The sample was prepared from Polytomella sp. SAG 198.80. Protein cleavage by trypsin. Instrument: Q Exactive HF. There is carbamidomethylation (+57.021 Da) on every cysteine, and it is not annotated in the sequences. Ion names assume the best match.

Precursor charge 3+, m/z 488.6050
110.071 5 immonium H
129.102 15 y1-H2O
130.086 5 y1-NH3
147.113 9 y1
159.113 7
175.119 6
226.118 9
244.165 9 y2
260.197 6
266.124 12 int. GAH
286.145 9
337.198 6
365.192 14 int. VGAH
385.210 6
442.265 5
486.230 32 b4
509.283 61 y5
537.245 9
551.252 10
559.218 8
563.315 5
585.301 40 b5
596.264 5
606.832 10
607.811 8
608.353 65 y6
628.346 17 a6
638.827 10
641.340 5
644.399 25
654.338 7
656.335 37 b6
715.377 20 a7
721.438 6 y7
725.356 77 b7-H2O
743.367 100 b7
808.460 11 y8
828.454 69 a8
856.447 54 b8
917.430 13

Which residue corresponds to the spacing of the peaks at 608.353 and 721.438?
The gap amounts to 113.085; the matching residue is leucine or isoleucine (L/I) at residue mass 113.084.

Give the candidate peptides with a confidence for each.
AREEVASLVGAHPK, probability 99%

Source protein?
cysteine desulfurase (PPAR00522_LOCUS11277, A0A6U0VN47, Polytomella parva), residues 105 to 118.